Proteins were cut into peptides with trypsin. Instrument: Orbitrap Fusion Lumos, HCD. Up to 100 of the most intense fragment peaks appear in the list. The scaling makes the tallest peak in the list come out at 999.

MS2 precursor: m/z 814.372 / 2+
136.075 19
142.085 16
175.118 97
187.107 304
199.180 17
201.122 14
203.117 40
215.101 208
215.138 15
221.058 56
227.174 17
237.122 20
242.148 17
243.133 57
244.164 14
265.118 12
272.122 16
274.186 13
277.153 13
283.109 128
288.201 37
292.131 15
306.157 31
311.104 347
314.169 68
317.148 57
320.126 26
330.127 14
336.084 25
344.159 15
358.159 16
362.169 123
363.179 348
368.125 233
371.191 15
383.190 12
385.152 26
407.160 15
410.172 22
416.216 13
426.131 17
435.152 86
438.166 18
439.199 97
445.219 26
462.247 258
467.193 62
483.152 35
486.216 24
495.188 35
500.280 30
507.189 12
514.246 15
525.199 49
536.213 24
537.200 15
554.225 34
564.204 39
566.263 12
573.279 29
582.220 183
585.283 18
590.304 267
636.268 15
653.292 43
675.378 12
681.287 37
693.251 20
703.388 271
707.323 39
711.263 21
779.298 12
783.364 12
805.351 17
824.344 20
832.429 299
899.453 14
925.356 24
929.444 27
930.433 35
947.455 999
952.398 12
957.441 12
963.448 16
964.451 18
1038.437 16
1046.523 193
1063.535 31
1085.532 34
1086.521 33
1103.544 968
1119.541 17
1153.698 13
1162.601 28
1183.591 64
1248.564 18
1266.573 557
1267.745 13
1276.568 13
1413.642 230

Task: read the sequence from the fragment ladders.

The precursor m/z of 814.372 at charge 2+ translates to a neutral mass of 1626.729 Da.

From the C-terminus, the y series, with water plus one proton (19.018) as its origin:
y1 175.118: +156.100 = R
y2 306.157: +131.039 = M
y3 363.179: +57.022 = G
y4 462.247: +99.068 = V
y5 590.304: +128.057 = Q
y6 703.388: +113.084 = L/I
y7 832.429: +129.041 = E
y8 947.455: +115.026 = D
y9 1046.523: +99.068 = V
y10 1103.544: +57.021 = G
y11 1266.573: +163.029 = M(+31.99)
y12 1413.642: +147.069 = F
Spacing between the final y ion and MH+: 214.09 = a gap that fits D + V (order open)

b series, read from the N-terminus, beginning at a proton (1.007):
b2 215.101: +214.094 = a gap that fits D + V (order open)
b3 362.169: +147.068 = F
b4 525.199: +163.030 = M(+31.99)
b5 582.220: +57.021 = G
b6 681.287: +99.067 = V
b8 925.356: +244.069 = a gap that fits D + E, or M(+15.99) + P (order open)
b9 1038.437: +113.081 = L/I

Putting the steps together: {214.094}FM[Dioxidation]GVDELQVGMR. This is not a full sequence. L = Leu or Ile.

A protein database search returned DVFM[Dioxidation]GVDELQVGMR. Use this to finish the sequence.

214.094 Da is DV, whose residues add up to 214.095.
Its calculated mass is 1626.738 Da, and the precursor gives 1626.729.

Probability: 90%
Labelled peaks: 175.118 = y1 | 187.107 = a2 | 215.101 = b2 | 215.138 = internal EL-28 | 221.058 = internal M[Dioxidation]G | 242.148 = internal LQ | 243.133 = internal EL | 272.122 = internal GVD | 283.109 = internal FM[Dioxidation]-28 | 306.157 = y2 | 311.104 = internal FM[Dioxidation] | 320.126 = internal M[Dioxidation]GV | 344.159 = b3-18 | 358.159 = internal DEL | 362.169 = b3 | 363.179 = y3 | 368.125 = internal FM[Dioxidation]G | 371.191 = internal ELQ | 410.172 = internal VFM[Dioxidation] | 435.152 = internal M[Dioxidation]GVD | 445.219 = y4-17 | 462.247 = y4 | 467.193 = internal VFM[Dioxidation]G | 486.216 = internal DELQ | 507.189 = b4-18 | 525.199 = b4 | 554.225 = a5 | 564.204 = b5-18 | 573.279 = y5-17 | 582.220 = b5 | 590.304 = y5 | 653.292 = a6 | 681.287 = b6 | 703.388 = y6 | 707.323 = y12^2 | 832.429 = y7 | 925.356 = b8 | 929.444 = y8-18 | 930.433 = y8-17 | 947.455 = y8 | 1038.437 = b9 | 1046.523 = y9 | 1085.532 = y10-18 | 1086.521 = y10-17 | 1103.544 = y10 | 1248.564 = y11-18 | 1266.573 = y11 | 1413.642 = y12